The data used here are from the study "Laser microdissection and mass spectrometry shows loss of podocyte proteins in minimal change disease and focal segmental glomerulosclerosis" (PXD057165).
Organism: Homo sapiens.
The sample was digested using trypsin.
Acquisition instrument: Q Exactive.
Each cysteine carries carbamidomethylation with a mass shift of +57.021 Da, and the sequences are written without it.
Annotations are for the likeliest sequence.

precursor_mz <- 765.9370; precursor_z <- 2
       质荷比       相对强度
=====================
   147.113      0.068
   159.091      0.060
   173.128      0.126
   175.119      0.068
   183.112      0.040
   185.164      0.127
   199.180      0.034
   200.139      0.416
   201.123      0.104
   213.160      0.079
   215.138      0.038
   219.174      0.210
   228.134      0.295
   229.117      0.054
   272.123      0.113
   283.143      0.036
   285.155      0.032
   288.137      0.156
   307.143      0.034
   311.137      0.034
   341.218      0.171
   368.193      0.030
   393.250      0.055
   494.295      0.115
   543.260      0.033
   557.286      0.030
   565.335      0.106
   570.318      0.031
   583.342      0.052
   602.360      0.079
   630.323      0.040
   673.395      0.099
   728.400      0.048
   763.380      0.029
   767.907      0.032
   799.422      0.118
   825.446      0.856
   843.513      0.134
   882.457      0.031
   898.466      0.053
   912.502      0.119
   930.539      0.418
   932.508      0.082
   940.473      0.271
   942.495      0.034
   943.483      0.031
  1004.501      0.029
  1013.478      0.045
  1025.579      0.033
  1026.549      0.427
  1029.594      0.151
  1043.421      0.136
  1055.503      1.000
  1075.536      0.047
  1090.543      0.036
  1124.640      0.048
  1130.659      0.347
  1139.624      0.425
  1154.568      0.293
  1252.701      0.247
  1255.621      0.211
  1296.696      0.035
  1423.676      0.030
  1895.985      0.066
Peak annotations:
- 175.119: y1 +R
- 602.360: y6
- 673.395: y7 +A
- 843.513: y9 +GL
- 930.539: y10 +S
- 1029.594: y11 +V
- 1130.659: y12 +T
- 288.137: b3 +MGV
Top hit: MGVITVSGLAGLVSAR (confident)
Mods: none
Chemical formula: C66H119N19O20S
Monoisotopic mass: 1529.8599 Da
Backbone bonds with an ion: 8 of 15
From protein: MICOS complex subunit MIC27 (APOOL, Q6UXV4)
Taxon: Homo sapiens
Neutral mass: 1529.859 Da
Order not shown by the fragments: M1-V3, G8-L9, G11-A15